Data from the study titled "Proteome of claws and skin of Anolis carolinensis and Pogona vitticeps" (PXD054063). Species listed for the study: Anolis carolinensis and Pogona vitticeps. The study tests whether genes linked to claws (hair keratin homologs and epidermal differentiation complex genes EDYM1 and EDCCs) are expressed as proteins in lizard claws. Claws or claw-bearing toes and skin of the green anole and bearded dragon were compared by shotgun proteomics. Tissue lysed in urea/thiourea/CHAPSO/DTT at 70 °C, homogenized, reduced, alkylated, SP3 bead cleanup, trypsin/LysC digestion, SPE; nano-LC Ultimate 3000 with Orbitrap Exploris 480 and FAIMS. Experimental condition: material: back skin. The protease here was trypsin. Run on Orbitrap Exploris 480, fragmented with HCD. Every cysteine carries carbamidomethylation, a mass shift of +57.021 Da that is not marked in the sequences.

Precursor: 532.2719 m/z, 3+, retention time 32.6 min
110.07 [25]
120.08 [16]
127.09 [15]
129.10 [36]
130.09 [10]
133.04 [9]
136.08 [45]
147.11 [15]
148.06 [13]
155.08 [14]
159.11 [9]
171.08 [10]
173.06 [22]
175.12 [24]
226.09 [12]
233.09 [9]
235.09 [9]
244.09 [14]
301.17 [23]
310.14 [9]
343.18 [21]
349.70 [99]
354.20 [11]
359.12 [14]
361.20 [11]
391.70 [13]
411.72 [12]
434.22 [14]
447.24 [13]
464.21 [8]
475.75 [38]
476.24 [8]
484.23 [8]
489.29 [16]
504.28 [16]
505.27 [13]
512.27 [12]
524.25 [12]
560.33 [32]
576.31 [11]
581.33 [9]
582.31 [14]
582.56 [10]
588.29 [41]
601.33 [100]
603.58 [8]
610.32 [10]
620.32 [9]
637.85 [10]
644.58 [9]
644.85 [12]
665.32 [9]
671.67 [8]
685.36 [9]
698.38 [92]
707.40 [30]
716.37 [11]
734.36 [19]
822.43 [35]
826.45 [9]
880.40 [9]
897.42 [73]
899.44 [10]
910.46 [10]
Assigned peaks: {"y5": 601.33, "y6++": 349.70, "y6": 698.38, "b8": 897.42, "immonium Y": 136.08, "b5": 588.29, "y1": 175.12, "y5++": 301.17, "b6++": 343.18, "y4": 504.28, "internal PG-CO": 127.09, "internal PG": 155.08, "b3": 434.22, "b7++": 391.70, "y13++": 716.37, "y8": 910.46, "b8-NH3": 880.40, "internal PPD": 310.14, "internal PGPPD": 464.21}
Candidates, best first:
1. YNRPGPPDPPEVTR	99%
Mods: none
Mass error: +2.5 ppm
Explained intensity: 50%
Bond coverage: 9 of 13
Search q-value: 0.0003
Taxon: Pogona vitticeps
Stretches of unproven order: N2-R3, P4-G5, E11-T13
Apparently also in the isolation window: DGADFAKWR, charge 2, m/z 533.26; its peaks: b2 173.06, b3 244.09, b4 359.12, y2 361.20, y3 489.29, y4 560.33, y5 707.40, y6 822.43